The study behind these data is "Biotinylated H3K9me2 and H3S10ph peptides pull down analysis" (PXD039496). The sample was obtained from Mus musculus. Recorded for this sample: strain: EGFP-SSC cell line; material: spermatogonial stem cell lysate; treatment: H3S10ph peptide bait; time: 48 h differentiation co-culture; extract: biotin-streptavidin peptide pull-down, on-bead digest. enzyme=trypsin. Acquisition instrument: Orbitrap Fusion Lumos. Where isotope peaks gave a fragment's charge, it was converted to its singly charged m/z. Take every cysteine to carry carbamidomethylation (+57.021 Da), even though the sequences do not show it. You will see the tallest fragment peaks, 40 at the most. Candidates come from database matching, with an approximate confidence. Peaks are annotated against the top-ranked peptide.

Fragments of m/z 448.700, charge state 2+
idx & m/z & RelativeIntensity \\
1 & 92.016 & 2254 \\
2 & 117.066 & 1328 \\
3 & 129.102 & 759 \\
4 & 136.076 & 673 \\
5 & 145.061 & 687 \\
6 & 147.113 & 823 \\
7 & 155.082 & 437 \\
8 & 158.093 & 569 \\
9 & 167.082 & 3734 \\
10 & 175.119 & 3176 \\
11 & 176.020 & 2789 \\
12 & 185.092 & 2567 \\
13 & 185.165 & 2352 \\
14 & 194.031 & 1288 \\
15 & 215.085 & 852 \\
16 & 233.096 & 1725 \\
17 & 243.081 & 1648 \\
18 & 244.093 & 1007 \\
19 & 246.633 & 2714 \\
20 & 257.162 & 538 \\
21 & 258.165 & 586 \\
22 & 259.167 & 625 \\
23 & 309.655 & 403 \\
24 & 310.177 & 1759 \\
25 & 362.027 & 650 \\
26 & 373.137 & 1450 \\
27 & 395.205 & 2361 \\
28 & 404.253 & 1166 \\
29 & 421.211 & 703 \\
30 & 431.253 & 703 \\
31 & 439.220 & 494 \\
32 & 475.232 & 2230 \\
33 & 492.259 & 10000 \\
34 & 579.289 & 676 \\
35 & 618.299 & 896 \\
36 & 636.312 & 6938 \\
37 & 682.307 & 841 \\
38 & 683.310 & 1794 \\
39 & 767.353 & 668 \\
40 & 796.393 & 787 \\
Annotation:
y1	175.119
y3	395.205
y4	492.259
y4^2+	246.633
y5	579.289
y6	636.312
y7	767.353
y1-NH3	158.093
y4-NH3	475.232
y6-H2O	618.299
y6-H2O^2+	309.655
b2-H2O	243.081
a2	233.096
int. GS-CO	117.066
int. GS	145.061
int. PG	155.082
int. SP-H2O	167.082
int. SP	185.092
imm Y	136.076
ID: EMGSPGYR
ID confidence: 0.99
PTMs: none
Explained intensity: 64%
Backbone bonds with an ion: 6 of 7
Source protein: Large ribosomal subunit protein uL30-like 1 (Rpl7l1, Q9D8M4)
Position in protein: 227-234
Observed mass: 895.385 Da
Order not shown by the fragments: G6-Y7